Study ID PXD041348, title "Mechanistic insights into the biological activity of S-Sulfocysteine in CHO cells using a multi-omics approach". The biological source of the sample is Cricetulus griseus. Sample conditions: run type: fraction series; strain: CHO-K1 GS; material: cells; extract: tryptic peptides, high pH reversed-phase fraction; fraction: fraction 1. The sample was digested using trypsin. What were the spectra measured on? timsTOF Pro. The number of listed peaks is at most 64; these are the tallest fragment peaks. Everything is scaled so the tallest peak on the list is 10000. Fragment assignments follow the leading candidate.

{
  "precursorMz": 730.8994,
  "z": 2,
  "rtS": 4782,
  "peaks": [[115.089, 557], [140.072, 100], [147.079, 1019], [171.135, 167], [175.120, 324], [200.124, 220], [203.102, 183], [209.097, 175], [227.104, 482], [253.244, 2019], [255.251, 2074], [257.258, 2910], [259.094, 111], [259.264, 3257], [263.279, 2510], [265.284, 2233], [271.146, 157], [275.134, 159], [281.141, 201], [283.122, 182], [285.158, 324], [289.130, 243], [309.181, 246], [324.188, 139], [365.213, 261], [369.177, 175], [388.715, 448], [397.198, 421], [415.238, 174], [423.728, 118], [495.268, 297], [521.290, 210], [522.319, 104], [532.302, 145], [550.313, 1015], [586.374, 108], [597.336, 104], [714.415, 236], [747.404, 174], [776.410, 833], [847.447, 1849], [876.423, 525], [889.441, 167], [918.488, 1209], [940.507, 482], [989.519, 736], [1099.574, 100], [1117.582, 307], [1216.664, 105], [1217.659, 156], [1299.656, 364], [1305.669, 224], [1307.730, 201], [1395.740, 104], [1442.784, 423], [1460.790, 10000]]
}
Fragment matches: 175.120 [y1 +R]; 714.415 [y6]; 940.507 [y8 +PE]; 521.290 [b2 +[TMTpro]-SE]; 876.423 [b5 +PEE]; 989.519 [b6 +I]; 1460.790 [precursor]
Match: [TMTpro]-SEPEEIIPSR
Match confidence: medium
Measured neutral mass: 1459.784 Da